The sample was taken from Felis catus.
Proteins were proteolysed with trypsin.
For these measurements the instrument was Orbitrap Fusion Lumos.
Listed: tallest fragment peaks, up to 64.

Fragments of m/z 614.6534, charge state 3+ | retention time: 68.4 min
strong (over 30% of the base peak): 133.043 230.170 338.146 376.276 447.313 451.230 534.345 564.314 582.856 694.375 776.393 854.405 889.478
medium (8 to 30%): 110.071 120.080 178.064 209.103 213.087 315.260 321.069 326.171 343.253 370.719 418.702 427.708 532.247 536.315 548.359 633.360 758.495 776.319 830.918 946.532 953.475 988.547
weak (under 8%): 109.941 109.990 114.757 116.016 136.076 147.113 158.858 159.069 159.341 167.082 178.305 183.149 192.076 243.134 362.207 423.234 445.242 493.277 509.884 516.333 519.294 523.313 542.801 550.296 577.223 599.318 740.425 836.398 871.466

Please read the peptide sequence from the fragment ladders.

Precursor m/z = 614.6534, charge = 3+, neutral mass = 1840.938 Da.

Stepping through the y ions from the C-terminus, beginning from water plus a proton (19.018):
y1 376.276: +357.258 = K(+229.16)
y2 447.313: +71.037 = A
y3 534.345: +87.032 = S
y4 694.375: +160.030 = C(+57.02)
y5 854.405: +160.030 = C(+57.02)
y6 953.475: +99.070 = V
From the end of the y ladder to the whole peptide (MH+): 888.47 = an open gap

From a start of one proton (1.007), the b ions read from the N-terminal end:
b2 209.103: +208.096 = perhaps A + H (order unknown)
b3 338.146: +129.043 = E
b4 451.230: +113.084 = L/I
b5 564.314: +113.084 = L/I
b7 776.393: +212.079 = perhaps D + P (order unknown)
b8 889.478: +113.085 = L/I
b9 988.547: +99.069 = V

So far the sequence reads <208.096>ELL<212.079>LVC[Carbamidomethyl]C[Carbamidomethyl]SAK[TMT6plex], with masses in place of the unread parts. I and L are not distinguished.

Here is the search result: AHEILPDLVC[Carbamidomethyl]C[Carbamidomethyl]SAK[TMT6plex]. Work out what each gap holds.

AH weighs 208.096, for the gap of 208.096.
PD weighs 212.080, for the gap of 212.079.
Its calculated mass is 1840.938 Da, and the precursor gives 1840.938.

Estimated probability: 0.99
Peak labels: [(110.071, "imm(H)"), (133.043, "imm(C(cam))"), (209.103, "b2"), (213.087, "int PD"), (230.170, "intact tag"), (243.134, "int EI"), (321.069, "int C[Carbamidomethyl]C[Carbamidomethyl]"), (326.171, "int LPD"), (338.146, "b3"), (376.276, "y1"), (418.702, "y5-H2O 2+"), (423.234, "a4"), (427.708, "y5 2+"), (445.242, "b8 2+"), (447.313, "y2"), (451.230, "b4"), (493.277, "int HEIL"), (516.333, "y3-H2O"), (534.345, "y3"), (536.315, "a5"), (564.314, "b5"), (694.375, "y4"), (776.393, "b7"), (836.398, "y5-H2O"), (854.405, "y5"), (871.466, "b8-H2O"), (889.478, "b8"), (953.475, "y6"), (988.547, "b9")]